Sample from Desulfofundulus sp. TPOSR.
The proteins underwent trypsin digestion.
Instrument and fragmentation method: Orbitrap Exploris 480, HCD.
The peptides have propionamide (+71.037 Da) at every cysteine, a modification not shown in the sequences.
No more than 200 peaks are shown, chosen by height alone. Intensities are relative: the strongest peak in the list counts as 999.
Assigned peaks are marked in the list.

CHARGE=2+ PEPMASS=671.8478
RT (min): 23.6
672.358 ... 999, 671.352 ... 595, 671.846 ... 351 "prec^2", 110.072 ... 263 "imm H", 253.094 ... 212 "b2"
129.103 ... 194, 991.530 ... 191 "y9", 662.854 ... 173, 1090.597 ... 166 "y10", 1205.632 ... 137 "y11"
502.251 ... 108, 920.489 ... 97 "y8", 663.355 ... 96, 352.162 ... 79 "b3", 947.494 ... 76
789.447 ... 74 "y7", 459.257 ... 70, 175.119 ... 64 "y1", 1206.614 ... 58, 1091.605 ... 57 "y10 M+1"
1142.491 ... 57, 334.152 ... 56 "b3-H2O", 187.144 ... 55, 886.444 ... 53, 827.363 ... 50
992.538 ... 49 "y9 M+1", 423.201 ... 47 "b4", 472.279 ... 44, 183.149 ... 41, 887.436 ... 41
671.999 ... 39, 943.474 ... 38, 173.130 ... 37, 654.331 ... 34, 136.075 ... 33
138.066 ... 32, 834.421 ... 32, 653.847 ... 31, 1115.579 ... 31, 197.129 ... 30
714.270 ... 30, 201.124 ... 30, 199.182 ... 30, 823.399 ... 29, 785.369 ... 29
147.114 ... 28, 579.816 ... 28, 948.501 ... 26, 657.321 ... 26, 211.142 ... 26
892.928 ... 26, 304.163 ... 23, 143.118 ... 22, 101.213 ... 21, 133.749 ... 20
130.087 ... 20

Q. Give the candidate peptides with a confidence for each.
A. HDVAMTGEITLR
Confidence: 99%

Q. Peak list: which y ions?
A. y1, y7, y8, y9, y10 and y11.

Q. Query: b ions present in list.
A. b2, b3 and b4.

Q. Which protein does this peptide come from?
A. Lon protease (lon, A0A6N7IU47, Desulfofundulus thermobenzoicus), residues 696 to 707 (shared; other genes: 1).

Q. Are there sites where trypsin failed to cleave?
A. It has none.